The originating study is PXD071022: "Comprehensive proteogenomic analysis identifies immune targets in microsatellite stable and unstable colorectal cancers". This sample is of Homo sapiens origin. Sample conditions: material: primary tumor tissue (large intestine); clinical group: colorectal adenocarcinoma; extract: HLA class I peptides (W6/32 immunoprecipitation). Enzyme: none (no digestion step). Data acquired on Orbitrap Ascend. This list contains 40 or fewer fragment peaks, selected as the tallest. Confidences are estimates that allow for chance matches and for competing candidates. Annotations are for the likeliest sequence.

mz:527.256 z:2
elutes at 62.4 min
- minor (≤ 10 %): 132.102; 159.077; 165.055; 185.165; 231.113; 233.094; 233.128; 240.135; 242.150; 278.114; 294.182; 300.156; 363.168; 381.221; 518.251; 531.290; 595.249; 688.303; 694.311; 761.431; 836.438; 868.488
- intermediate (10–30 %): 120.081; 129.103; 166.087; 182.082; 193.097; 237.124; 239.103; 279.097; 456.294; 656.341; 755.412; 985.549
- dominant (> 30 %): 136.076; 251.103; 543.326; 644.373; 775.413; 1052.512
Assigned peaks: y1 (132.102), y4 (456.294), y5 (543.326), y6 (644.373), y7 (775.413), b2 (279.097), a2 (251.103), p-H2O^2 (518.251), int. MT (233.094), imm(Y) (136.076)
First choice: DYMTSPARL, very high
Mods: none | Chemical formula: C45H72N12O15S | Calculated monoisotopic mass: 1052.4961 Da | Bonds covered: 5 of 8 | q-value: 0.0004 | Source protein: Abl interactor 1 (ABI1, Q8IZP0) | Position in protein: 212-220 | Protein's organism: Homo sapiens